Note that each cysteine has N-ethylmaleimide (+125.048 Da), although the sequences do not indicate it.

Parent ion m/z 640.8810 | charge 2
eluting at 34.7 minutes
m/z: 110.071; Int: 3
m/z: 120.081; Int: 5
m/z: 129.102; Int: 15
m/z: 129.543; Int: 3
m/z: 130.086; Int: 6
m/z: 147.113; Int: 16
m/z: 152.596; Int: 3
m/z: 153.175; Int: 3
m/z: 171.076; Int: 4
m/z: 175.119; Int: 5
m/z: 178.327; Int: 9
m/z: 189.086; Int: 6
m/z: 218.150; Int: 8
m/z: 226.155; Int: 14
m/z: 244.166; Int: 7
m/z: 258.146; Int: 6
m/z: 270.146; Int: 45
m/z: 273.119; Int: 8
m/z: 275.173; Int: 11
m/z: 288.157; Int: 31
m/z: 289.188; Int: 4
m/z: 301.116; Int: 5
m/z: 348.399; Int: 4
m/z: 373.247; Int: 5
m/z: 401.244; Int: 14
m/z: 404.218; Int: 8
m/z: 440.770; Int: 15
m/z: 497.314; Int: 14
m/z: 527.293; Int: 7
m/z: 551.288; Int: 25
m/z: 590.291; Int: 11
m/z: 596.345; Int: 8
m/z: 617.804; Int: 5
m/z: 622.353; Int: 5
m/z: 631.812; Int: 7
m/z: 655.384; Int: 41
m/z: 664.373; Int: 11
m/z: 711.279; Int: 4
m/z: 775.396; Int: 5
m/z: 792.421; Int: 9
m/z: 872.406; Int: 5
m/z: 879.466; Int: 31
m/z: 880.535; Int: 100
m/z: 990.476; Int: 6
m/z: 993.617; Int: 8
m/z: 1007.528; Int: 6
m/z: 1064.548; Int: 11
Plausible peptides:
  TSVLPKPPATAAK (almost certain, 99%)
Mods: none
Theoretical neutral mass: 1279.7500 Da
Mass error: -2.0 ppm
Bonds covered: 7 of 12
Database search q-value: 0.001
Source protein: BY PROTMAP: gi|472584451|gb|EMS22045.1| protein of UPF0121 family [Rhodosporidium toruloides NP11] gi|647395210|emb|CDR36458.1| RHTO0S02e02454g1_1 [Rhodosporidium toruloides] (FGENESH: predicted gene_17.156, A0A0K3CRU5)
Protein positions: 113-125
Measured neutral mass: 1279.747 Da
Marked peaks:
m/z: 110.071; Int: 3 (unknown)
m/z: 120.081; Int: 5 (unknown)
m/z: 129.102; Int: 15 (y_1-H2O+)
m/z: 129.543; Int: 3 (unknown)
m/z: 130.086; Int: 6 (y_1-NH3+)
m/z: 147.113; Int: 16 (y_1+)
m/z: 152.596; Int: 3 (unknown)
m/z: 153.175; Int: 3 (unknown)
m/z: 171.076; Int: 4 (b_2-H2O+)
m/z: 175.119; Int: 5 (unknown)
m/z: 178.327; Int: 9 (unknown)
m/z: 189.086; Int: 6 (b_2+)
m/z: 218.150; Int: 8 (y_2+)
m/z: 226.155; Int: 14 (int. PK)
m/z: 244.166; Int: 7 (unknown)
m/z: 258.146; Int: 6 (unknown)
m/z: 270.146; Int: 45 (b_3-H2O+)
m/z: 273.119; Int: 8 (unknown)
m/z: 275.173; Int: 11 (unknown)
m/z: 288.157; Int: 31 (b_3+)
m/z: 289.188; Int: 4 (y_3+)
m/z: 301.116; Int: 5 (unknown)
m/z: 348.399; Int: 4 (unknown)
m/z: 373.247; Int: 5 (a_4+)
m/z: 401.244; Int: 14 (b_4+)
m/z: 404.218; Int: 8 (unknown)
m/z: 440.770; Int: 15 (y_9++)
m/z: 497.314; Int: 14 (y_10++)
m/z: 527.293; Int: 7 (unknown)
m/z: 551.288; Int: 25 (unknown)
m/z: 590.291; Int: 11 (unknown)
m/z: 596.345; Int: 8 (unknown)
m/z: 617.804; Int: 5 (unknown)
m/z: 622.353; Int: 5 (unknown)
m/z: 631.812; Int: 7 (unknown)
m/z: 655.384; Int: 41 (y_7+)
m/z: 664.373; Int: 11 (unknown)
m/z: 711.279; Int: 4 (unknown)
m/z: 775.396; Int: 5 (unknown)
m/z: 792.421; Int: 9 (unknown)
m/z: 872.406; Int: 5 (unknown)
m/z: 879.466; Int: 31 (unknown)
m/z: 880.535; Int: 100 (y_9+)
m/z: 990.476; Int: 6 (unknown)
m/z: 993.617; Int: 8 (y_10+)
m/z: 1007.528; Int: 6 (unknown)
m/z: 1064.548; Int: 11 (unknown)

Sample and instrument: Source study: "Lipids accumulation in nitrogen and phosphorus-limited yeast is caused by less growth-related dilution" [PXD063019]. The study's record names Yarrowia lipolytica and Rhodotorula toruloides. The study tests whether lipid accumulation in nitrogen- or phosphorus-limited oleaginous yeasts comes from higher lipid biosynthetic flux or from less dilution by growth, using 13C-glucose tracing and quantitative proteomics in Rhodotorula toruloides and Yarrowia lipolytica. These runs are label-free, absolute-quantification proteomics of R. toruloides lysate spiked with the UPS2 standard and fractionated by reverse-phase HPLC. Sample conditions: strain: IFO0880; material: cells; method: label-free data-dependent acquisition, Orbitrap Fusion Lumos. Cleavage enzyme: trypsin. Fragmentation used: HCD.